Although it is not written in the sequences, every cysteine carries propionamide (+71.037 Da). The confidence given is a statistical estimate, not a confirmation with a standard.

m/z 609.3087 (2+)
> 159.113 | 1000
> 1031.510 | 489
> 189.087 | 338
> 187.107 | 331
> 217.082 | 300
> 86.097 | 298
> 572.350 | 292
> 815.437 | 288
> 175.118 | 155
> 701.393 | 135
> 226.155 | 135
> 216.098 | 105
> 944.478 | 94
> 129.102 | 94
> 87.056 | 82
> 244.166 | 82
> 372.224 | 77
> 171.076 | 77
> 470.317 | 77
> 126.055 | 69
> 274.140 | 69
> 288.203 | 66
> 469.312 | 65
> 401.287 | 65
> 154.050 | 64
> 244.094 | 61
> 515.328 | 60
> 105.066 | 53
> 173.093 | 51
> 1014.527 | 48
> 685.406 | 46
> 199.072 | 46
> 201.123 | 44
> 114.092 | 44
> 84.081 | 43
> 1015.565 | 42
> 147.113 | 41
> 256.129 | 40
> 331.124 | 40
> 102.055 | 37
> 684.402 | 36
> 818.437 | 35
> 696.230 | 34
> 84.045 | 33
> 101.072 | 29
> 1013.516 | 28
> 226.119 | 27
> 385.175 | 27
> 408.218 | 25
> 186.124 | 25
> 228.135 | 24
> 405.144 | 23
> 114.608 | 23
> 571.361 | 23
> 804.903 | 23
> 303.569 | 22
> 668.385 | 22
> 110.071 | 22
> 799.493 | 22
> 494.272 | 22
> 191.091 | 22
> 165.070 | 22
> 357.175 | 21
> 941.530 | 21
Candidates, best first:
1. SVSENEGNLLR [0.99]
Theoretical neutral mass: 1216.6048 Da
Bonds covered: 9 of 10
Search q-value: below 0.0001
Source protein: Complement component C7 (C7, Q29RQ1)
Organism: Bos taurus
Observed mass: 1216.603 Da
Labelled peaks: 159.113 -> a2; 1031.510 -> y9; 189.087 -> SE-CO internal; 187.107 -> b2; 217.082 -> SE internal; 86.097 -> imm. L/I; 572.350 -> y5; 815.437 -> y7; 175.118 -> y1; 701.393 -> y6; 216.098 -> EN-CO internal; 944.478 -> y8; 87.056 -> imm. N; 274.140 -> b3; 288.203 -> y2; 401.287 -> y3; 244.094 -> EN internal; 515.328 -> y4; 199.072 -> SE-H2O internal; 256.129 -> b3-H2O; 331.124 -> SEN internal; 102.055 -> imm. E; 84.045 -> imm. E-H2O; 385.175 -> b4-H2O; 408.218 -> y7++; 228.135 -> NL internal

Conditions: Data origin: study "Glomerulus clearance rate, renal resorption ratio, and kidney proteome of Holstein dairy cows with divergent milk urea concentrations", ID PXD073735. organism=Bos taurus. Sample details: strain: German Holstein; material: kidney cortex and medulla; medium: total mixed ration, 15% crude protein. The digest was prepared with trypsin. The data come from Q Exactive HF.